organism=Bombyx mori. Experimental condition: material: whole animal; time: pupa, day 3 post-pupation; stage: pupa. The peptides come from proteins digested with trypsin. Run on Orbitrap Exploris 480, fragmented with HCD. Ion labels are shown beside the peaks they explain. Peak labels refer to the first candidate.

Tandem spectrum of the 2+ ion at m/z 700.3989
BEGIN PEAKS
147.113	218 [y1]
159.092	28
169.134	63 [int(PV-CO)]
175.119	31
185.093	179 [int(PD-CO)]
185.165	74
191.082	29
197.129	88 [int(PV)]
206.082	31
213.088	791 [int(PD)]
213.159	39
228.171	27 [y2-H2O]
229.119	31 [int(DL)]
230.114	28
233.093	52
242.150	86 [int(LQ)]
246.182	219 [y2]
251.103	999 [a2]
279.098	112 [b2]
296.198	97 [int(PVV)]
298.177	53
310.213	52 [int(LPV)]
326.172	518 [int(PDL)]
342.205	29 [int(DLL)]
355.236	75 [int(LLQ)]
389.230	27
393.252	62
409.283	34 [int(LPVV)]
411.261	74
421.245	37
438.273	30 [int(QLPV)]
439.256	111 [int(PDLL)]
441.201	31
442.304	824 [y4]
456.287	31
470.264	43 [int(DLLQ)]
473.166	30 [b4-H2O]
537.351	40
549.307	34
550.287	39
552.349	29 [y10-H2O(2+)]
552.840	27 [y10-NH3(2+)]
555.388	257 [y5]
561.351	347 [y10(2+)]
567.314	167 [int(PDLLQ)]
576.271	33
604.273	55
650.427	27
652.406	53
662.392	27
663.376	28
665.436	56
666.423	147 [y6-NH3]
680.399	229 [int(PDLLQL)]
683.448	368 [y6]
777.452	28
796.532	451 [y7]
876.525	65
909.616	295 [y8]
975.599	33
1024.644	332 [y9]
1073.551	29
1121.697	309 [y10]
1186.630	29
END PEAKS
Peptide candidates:
- DYPDLLQLPVVK - 0.99
Modified residues: none
Elemental formula: C66H106N14O19
Calculated monoisotopic mass: 1398.7759 Da
Precursor mass error: +5.3 ppm
Backbone bonds with an ion: 9 of 11
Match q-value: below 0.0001
Protein: NADP-dependent oxidoreductase domain-containing protein (A0A8R2AHP3)
Organism: Bombyx mori
Neutral mass: 1398.783 Da
Residues whose order the peaks leave open: D1-Y2, P9-V10